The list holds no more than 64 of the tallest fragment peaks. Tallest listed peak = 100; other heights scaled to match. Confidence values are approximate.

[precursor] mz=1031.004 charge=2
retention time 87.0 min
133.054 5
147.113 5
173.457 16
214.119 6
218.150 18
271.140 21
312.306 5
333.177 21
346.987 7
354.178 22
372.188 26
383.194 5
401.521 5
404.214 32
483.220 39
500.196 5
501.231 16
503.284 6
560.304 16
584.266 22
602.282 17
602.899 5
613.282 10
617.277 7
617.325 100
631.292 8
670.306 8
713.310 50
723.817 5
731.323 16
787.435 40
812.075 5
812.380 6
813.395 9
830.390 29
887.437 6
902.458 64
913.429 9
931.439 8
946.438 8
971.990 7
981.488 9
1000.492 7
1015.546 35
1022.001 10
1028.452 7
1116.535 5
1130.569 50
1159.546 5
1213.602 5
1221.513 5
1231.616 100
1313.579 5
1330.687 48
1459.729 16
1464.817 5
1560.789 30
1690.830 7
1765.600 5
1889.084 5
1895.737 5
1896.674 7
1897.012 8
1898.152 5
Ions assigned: y13 = 1231.62; y7 = 617.33; y10 = 902.46; y12 = 1130.57; b7-H2O = 713.31; y14 = 1330.69; y9 = 787.44; b5-H2O = 483.22; y11 = 1015.55; y4 = 404.21; y16 = 1560.79; b8 = 830.39; b4 = 372.19; b6-H2O = 584.27; b4-H2O = 354.18; b3 = 271.14; y3 = 333.18; y2 = 218.15; b6 = 602.28; b7 = 731.32; y6 = 560.30; b5 = 501.23; y15 = 1459.73; precursor-H2O²⁺ = 1022.00; b9-H2O = 913.43; b9 = 931.44; y20-H2O²⁺ = 971.99; b10-H2O = 1028.45; b8-H2O = 812.38; b2 = 214.12; y5 = 503.28; y1 = 147.11; b13-H2O = 1313.58; b11 = 1159.55; y13-H2O = 1213.60
Rank 1: [Carbamyl]-GIGTETEVTDIDGIGGVADAK [85%]; or anything else [15%]
Elemental formula: C85H141N23O36; Calculated monoisotopic mass: 2059.9910 Da; Share of listed intensity explained: 82%; Bonds covered: 18 of 20; Source protein: Conserved domain protein (cbdbA1368, A0A916NZY3); Protein positions: 343-363; Protein's organism: Dehalococcoides mccartyi

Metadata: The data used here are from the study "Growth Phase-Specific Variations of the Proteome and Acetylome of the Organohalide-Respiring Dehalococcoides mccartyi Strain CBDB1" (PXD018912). The analysed material came from Dehalococcoides mccartyi CBDB1. Experimental condition: strain: CBDB1; material: cells; medium: carbonate-buffered synthetic medium with acetate, hydrogen and 1,2,3-trichlorobenzene. Peptides were generated by digestion with trypsin.